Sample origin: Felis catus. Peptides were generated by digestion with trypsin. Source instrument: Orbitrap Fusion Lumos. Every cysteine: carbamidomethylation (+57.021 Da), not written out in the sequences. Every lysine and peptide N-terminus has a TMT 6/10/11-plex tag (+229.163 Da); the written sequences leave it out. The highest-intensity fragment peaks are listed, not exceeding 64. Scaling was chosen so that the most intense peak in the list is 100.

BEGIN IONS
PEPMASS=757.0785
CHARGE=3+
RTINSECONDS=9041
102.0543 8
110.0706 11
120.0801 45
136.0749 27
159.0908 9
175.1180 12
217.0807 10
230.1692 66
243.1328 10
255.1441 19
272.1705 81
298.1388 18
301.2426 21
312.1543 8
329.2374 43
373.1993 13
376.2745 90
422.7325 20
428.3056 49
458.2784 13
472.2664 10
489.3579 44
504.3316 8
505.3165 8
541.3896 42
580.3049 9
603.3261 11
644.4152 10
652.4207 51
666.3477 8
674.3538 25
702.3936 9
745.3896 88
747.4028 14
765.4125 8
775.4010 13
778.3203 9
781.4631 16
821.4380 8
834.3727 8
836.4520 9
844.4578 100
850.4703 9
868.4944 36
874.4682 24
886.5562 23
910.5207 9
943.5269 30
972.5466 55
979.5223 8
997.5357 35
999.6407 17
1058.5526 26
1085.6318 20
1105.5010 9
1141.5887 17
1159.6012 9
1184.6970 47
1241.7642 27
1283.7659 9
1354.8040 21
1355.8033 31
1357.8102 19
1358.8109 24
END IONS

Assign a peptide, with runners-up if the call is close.
EVSEAVVDTLESEYLK
Match confidence: very likely, 95%

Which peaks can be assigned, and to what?
  102.0543 imm. E
  136.0749 imm. Y
  230.1692 tag ion
  376.2745 y1+
  458.2784 b2+
  489.3579 y2+
  652.4207 y3+
  674.3538 b4+
  745.3896 b5+
  781.4631 y4+
  844.4578 b6+
  868.4944 y5+
  943.5269 b7+
  979.5223 y6-H2O+
  997.5357 y6+
  1058.5526 b8+
  1141.5887 b9-H2O+
  1159.6012 b9+

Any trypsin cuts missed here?
Zero.

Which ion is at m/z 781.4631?
For m/z 781.4631, the assignment is y4+: the last 4 residues (EYLK), charge 1+.

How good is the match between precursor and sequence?
The mass error is -0.3 ppm, as the calculated m/z is 757.0787.